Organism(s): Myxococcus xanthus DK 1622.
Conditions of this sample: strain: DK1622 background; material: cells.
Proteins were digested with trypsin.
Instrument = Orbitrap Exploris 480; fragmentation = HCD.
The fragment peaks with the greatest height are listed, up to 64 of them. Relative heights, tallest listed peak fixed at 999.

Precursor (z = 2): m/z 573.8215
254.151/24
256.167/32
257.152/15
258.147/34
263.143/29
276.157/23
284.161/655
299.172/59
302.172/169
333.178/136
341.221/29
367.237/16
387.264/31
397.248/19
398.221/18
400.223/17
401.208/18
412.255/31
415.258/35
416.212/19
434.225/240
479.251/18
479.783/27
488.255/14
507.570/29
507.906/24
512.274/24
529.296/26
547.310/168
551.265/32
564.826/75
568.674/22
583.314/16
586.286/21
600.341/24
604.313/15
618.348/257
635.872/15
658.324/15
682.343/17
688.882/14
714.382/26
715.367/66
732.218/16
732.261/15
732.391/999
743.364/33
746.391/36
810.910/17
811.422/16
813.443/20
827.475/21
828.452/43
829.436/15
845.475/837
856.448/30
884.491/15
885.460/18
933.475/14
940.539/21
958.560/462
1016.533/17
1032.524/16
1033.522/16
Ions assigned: [(732.391, "y7"), (845.475, "y8"), (284.161, "b3-H2O"), (958.560, "y9"), (618.348, "y6"), (434.225, "y4"), (302.172, "b3"), (547.310, "y5"), (333.178, "y3"), (715.367, "y7-NH3"), (299.172, "internal-LNA"), (828.452, "y8-NH3"), (415.258, "b4"), (258.147, "y2-H2O"), (387.264, "a4"), (412.255, "internal-LLNA"), (341.221, "internal-LLN"), (479.783, "y9++"), (529.296, "b5"), (714.382, "y7-H2O"), (512.274, "b5-NH3"), (600.341, "b6"), (276.157, "y2"), (397.248, "b4-H2O"), (416.212, "y4-H2O"), (400.223, "internal-NALT"), (583.314, "b6-NH3")]
Assignment: STLLNALTGEK (prob. 99%)
Molecular formula: C49H87N13O18 | Theoretical neutral mass: 1145.6292 Da | Share of listed intensity explained: 85% | Bonds covered: 8 of 10 | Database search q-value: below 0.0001 | Species: Myxococcus xanthus | Observed mass: 1145.628 Da